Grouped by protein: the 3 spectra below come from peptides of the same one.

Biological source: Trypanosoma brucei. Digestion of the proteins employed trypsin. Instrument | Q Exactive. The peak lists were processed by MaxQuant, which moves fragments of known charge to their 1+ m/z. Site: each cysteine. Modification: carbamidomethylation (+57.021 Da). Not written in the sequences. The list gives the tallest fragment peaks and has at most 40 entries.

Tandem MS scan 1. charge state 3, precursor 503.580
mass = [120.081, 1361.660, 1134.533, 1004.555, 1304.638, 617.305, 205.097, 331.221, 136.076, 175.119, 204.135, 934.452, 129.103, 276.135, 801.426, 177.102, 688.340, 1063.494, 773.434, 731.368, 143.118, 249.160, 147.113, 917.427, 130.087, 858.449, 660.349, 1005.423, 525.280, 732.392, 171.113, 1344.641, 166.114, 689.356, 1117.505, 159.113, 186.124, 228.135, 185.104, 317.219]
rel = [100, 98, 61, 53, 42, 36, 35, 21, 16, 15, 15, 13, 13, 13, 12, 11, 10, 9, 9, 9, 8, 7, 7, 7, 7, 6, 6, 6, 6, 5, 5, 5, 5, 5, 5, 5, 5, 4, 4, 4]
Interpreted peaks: {"immonium F": 120.081, "y12+": 1361.660, "y9+": 1134.533, "y11+": 1304.638, "y10++": 617.305, "b2+": 205.097, "y2+": 331.221, "y1+": 175.119, "y7+": 934.452, "b3+": 276.135, "a2+": 177.102, "b10+": 1063.494, "AV-CO internal": 143.118, "y7-NH3+": 917.427, "AV internal": 171.113, "y12-NH3+": 1344.641, "y2++": 166.114, "y9-NH3+": 1117.505, "GAV internal": 228.135}
Sequence: FGAVAENCTLDRR
Estimated confidence: 99%
Other possibilities: -

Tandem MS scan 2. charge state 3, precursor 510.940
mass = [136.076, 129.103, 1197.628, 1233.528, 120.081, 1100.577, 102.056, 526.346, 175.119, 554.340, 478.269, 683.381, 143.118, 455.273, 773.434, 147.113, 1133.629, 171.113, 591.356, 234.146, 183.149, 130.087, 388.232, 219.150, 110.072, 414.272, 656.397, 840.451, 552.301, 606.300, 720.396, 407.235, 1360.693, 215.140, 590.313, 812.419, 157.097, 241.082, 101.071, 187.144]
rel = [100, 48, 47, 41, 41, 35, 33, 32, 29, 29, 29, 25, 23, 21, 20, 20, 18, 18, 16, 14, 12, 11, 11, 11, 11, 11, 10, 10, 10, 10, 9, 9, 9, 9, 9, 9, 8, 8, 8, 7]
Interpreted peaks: {"immonium Y": 136.076, "y1-H2O+": 129.103, "y11+": 1197.628, "y10+": 1100.577, "a2+": 143.118, "y1+": 147.113, "y11-CH4SO+": 1133.629, "b2+": 171.113, "y2+": 234.146, "y1-NH3+": 130.087, "immonium H": 110.072, "y8+": 840.451, "y12+": 1360.693, "y6+": 590.313}
Sequence: VAYPLM(+15.99)HIDGALSK
Estimated confidence: 99%
Other possibilities: -

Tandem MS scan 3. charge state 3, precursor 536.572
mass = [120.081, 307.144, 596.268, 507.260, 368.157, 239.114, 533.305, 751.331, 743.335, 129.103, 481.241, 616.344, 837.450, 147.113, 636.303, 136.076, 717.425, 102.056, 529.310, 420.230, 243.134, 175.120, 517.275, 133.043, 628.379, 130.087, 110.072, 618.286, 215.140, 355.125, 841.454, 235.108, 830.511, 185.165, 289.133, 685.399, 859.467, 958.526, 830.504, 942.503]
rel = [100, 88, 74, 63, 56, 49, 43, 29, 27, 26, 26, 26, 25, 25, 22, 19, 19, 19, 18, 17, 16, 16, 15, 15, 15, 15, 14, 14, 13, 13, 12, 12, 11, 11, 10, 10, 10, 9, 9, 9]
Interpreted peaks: {"immonium F": 120.081, "y2+": 307.144, "b5+": 596.268, "y4+": 507.260, "b3+": 368.157, "b2+": 239.114, "y6+": 751.331, "b6+": 743.335, "y1-H2O+": 129.103, "b4+": 481.241, "y1+": 147.113, "y5+": 636.303, "immonium E": 102.056, "y3+": 420.230, "EI internal": 243.134, "immonium C(cam)": 133.043, "y1-NH3+": 130.087, "immonium H": 110.072, "EI-CO internal": 215.140, "y2-H2O+": 289.133}
Sequence: THEIDFNDESICK
Estimated confidence: 99%
Other possibilities: -

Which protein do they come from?
Phosphoenolpyruvate carboxykinase (ATP), glycosomal (P13735).

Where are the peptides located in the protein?
FGAVAENCTLDRR (279-291), THEIDFNDESICK (292-304), VAYPLMHIDGALSK (308-321).

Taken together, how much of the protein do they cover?
40 of 472 amino acid residues (8%).